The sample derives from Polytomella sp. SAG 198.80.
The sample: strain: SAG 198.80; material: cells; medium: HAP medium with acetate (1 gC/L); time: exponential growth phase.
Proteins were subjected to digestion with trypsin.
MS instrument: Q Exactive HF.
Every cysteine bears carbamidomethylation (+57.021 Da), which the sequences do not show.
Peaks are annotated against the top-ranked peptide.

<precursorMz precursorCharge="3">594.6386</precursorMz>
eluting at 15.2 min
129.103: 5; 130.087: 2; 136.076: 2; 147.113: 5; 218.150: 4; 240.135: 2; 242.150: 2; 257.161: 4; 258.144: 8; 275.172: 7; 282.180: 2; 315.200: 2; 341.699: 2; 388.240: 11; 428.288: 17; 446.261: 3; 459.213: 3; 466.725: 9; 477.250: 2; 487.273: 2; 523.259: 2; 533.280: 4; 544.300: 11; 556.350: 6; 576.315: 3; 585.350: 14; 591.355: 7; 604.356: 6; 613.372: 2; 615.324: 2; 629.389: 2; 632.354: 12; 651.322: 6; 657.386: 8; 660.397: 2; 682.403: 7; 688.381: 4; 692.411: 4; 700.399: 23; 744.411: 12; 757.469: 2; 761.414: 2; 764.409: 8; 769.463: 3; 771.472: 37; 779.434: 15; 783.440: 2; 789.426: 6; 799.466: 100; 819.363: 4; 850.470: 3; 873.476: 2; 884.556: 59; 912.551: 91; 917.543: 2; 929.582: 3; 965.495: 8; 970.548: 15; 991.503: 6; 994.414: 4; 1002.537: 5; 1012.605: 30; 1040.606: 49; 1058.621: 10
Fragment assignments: 147.11 y(1)+, 218.15 y(2)+, 428.29 y(4)+, 591.36 y(5)+, 779.43 y(7)+, 850.47 y(8)+, 965.50 y(9)+, 487.27 b(4)+, 544.30 b(5)+, 657.39 b(6)+, 466.73 b(8)++, 129.10 y(1)-H2O+, 130.09 y(1)-NH3+, 761.41 y(7)-H2O+, 629.39 a(6)+, 136.08 Y immonium
Candidate peptides: {"IHHVGLCDASTYPIAK": 0.90}
PTMs: only the fixed ones | Elemental formula: C79H124N22O23S | Precursor mass error: +0.5 ppm | Explained intensity: 15% | Backbone bonds with an ion: 10 of 15